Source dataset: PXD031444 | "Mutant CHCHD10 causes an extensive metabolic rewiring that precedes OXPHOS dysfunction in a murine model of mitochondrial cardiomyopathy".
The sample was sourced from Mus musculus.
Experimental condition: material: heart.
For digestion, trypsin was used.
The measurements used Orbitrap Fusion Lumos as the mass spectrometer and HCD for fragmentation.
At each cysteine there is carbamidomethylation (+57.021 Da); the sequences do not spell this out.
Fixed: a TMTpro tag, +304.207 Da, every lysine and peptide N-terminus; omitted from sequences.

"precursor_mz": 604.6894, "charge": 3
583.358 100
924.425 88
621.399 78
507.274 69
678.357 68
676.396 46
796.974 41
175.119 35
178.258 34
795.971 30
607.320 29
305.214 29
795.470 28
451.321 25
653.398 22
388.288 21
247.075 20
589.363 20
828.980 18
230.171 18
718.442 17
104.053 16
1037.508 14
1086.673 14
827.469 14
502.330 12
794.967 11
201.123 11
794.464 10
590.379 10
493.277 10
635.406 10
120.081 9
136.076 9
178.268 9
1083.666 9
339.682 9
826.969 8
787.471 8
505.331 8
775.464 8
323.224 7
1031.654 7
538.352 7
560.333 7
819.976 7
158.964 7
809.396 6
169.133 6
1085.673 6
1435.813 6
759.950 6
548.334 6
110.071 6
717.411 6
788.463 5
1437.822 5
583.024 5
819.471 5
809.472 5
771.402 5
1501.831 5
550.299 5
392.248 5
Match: SDPIM[Oxidation]LLKDR, probable, 90%
Molecular formula: C67[13C]14H140N16[15N]4O23S
Theoretical neutral mass: 1811.0472 Da
Cleavages seen: 4 of 9
Ions assigned: prec-64^3 = 583.358; y8-64^2 = 621.399; b2 = 507.274; y1 = 175.119; tag ion = 305.214; y8^2 = 653.398; M immonium = 104.053; y6-64 = 1031.654; b9^2+i = 819.976; y6^2 = 548.334; b4 = 717.411; b9^2 = 819.471; b1 = 392.248